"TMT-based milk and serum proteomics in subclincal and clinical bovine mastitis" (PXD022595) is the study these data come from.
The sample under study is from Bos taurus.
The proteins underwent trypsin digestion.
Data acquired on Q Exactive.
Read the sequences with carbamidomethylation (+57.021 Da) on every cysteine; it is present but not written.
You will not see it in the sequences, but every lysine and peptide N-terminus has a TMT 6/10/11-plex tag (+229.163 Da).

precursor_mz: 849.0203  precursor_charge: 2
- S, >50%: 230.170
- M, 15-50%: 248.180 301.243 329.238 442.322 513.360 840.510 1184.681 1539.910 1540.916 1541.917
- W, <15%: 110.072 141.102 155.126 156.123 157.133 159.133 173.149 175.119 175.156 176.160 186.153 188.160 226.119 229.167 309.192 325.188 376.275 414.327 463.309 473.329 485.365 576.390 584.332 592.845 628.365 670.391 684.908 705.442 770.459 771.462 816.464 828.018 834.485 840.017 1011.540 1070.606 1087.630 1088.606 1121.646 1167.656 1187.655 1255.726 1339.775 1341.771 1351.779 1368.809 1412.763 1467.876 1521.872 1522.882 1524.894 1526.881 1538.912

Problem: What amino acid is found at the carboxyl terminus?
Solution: Lysine, symbol K.

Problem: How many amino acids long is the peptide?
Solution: Residue count: 11.

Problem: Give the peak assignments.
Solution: 230.170 [intact tag], 513.360 [b3], 329.238 [b1], 442.322 [b2], 840.510 [p-NH3++], 301.243 [a1], 1184.681 [y8], 376.275 [y1], 1368.809 [y10], 592.845 [y8++], 1167.656 [y8-NH3], 1255.726 [y9], 576.390 [y3], 463.309 [y2], 840.017 [p-H2O++], 584.332 [y8-NH3++], 485.365 [a3], 705.442 [y4], 628.365 [y9++], 414.327 [a2], 1121.646 [b8], 834.485 [y5], 684.908 [y10++], 1070.606 [y7-NH3], 816.464 [y5-H2O], 1351.779 [y10-NH3], 1087.630 [y7]

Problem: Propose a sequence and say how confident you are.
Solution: VLAPPREELSK (99%)